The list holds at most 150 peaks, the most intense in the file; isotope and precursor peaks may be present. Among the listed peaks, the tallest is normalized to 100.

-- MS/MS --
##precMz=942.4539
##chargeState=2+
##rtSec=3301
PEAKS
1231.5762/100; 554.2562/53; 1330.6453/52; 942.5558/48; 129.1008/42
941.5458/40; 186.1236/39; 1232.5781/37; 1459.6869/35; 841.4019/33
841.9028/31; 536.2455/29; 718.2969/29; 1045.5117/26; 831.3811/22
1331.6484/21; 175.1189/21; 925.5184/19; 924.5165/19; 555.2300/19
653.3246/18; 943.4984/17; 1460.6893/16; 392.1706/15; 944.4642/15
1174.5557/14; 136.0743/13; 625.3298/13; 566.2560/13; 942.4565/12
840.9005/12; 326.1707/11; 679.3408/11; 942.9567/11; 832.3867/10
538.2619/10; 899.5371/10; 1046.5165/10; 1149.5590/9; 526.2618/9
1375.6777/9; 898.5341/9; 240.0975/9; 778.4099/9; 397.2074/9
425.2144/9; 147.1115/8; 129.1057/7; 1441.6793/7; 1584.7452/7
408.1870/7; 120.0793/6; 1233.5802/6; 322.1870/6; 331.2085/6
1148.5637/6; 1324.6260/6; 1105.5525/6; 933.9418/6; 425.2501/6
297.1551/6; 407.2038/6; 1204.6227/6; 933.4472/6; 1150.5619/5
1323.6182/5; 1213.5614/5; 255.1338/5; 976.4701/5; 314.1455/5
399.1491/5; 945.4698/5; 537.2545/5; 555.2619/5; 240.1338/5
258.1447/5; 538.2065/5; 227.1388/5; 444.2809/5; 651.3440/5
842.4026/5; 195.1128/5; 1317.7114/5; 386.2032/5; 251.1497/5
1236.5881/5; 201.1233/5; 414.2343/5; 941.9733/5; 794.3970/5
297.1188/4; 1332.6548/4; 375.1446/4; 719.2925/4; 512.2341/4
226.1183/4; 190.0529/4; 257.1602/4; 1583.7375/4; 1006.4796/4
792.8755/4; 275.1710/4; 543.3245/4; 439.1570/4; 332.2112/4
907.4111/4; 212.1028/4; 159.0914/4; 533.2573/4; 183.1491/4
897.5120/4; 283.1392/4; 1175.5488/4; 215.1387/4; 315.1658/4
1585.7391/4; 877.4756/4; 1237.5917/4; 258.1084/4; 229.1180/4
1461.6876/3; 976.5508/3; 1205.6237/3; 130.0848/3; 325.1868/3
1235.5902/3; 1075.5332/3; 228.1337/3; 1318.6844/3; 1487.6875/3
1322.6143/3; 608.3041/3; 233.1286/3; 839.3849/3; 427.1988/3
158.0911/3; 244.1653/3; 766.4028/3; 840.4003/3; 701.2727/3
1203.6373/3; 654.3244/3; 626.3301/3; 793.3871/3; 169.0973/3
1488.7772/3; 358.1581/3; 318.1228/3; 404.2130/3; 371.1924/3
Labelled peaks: y1+ = 175.12; y3+ = 392.17; y4+ = 555.23; y5+ = 718.30; y6+ = 831.38; y7+ = 944.46; y8+ = 1045.51; y9+ = 1174.56; y10+ = 1231.58; y11+ = 1330.65; y12+ = 1459.69; y13++ = 794.40; b2+ = 240.10; b3+ = 297.12; b4+ = 425.21; b5+ = 554.26; b6+ = 653.32; b8+ = 839.38; y1-NH3+ = 158.09; y2-NH3+ = 318.12; y3-NH3+ = 375.14; y4-NH3+ = 538.21; y5-NH3+ = 701.27; y10-H2O+ = 1213.56; y12-H2O+ = 1441.68; b4-H2O+ = 407.20; b4-NH3+ = 408.19; b5-H2O+ = 536.25; a2+ = 212.10; a5+ = 526.26; a6+ = 625.33; parent-H2O++ = 933.45; parent++ = 942.46; internal GK = 186.12; internal EV-CO = 201.12; internal TL = 215.14; internal EV = 229.12; internal KE-H2O = 240.13; internal KE = 258.14; internal GKE-H2O = 297.16; internal GKE = 315.17; internal GKEV = 414.23; immonium Y = 136.07; b5+ isotope = 555.26; a6+ isotope = 626.33; b6+ isotope = 654.32; y6+ isotope = 832.39; parent-H2O++ isotope = 933.94; parent++ isotope = 942.96; y7+ isotope = 945.47; y8+ isotope = 1046.52; y9+ isotope = 1175.55; y10+ isotope = 1232.58; y10+ 2nd isotope = 1233.58; y11+ isotope = 1331.65; y11+ 2nd isotope = 1332.65; y12+ isotope = 1460.69; y12+ 2nd isotope = 1461.69
Rank 1: [Gln->pyro-Glu]-QQGKEVGETLLYYGC[Carbamidomethyl]R - 0.99
Modified residues: cyclisation to pyroglutamate on the N-terminus and carbamidomethylation on C15 | Formula: C82H126N22O27S | Calculated mass: 1882.8883 Da | Mass error: +2.6 ppm | Protein: NADPH--cytochrome P450 reductase (POR, P16435) | Position in protein: 552-567 | Species: Homo sapiens | Precursor neutral mass: 1882.893 Da | Residues the ladder does not order: Q1-Q2, G14-C15

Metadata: Sampled organism(s): Homo sapiens. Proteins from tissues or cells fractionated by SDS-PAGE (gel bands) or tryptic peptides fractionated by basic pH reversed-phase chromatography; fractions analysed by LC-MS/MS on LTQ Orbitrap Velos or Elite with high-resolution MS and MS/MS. Sample details: clinical group: histologically normal; time: fetal; material: liver; extract: basic reversed-phase peptide fractionation; method: basic reversed-phase fractionation, LTQ Orbitrap Elite; fraction: 06. Proteolytic enzyme: trypsin. MS2 fragmentation method: HCD.